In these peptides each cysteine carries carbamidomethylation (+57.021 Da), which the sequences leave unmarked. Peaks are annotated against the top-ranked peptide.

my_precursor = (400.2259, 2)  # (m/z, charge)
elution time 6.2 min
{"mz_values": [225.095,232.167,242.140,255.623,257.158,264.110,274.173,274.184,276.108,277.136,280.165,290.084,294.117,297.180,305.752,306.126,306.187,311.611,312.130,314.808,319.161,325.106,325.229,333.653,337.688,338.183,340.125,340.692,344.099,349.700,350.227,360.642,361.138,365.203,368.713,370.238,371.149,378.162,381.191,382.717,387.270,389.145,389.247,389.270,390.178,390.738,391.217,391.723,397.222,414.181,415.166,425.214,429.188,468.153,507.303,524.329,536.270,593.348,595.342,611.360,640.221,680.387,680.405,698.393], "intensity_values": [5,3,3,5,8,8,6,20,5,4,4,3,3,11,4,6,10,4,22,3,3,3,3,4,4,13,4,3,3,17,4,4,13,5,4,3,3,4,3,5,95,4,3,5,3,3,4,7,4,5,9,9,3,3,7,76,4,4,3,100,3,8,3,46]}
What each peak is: 274.184 y2 +VR | 387.270 y3 +I | 524.329 y4 +H | 611.360 y5 +S | 306.187 y5++ | 698.393 y6 +S | 349.700 y6++ | 257.158 y2-NH3 | 507.303 y4-NH3 | 593.348 y5-H2O | 297.180 y5-H2O++ | 680.387 y6-H2O | 340.692 y6-H2O++ | 391.217 precursor-H2O++ | 294.117 int. SSH-H2O | 312.130 int. SSH | 338.183 int. SHI | 425.214 int. SSHI
Interpretation: TSSHIVR (0.99)
Modified residues: none; Theoretical neutral mass: 798.4348 Da; Mass error: +3.1 ppm; Bonds covered: 5 of 6; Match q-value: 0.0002; Observed mass: 798.437 Da

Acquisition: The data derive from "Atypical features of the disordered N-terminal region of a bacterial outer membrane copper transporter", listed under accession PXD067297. The sample was obtained from Caulobacter vibrioides NA1000. Sample conditions: strain: NA1000; medium: PYE. The protein sample was treated with trypsin for digestion. The spectra were recorded on timsTOF Pro.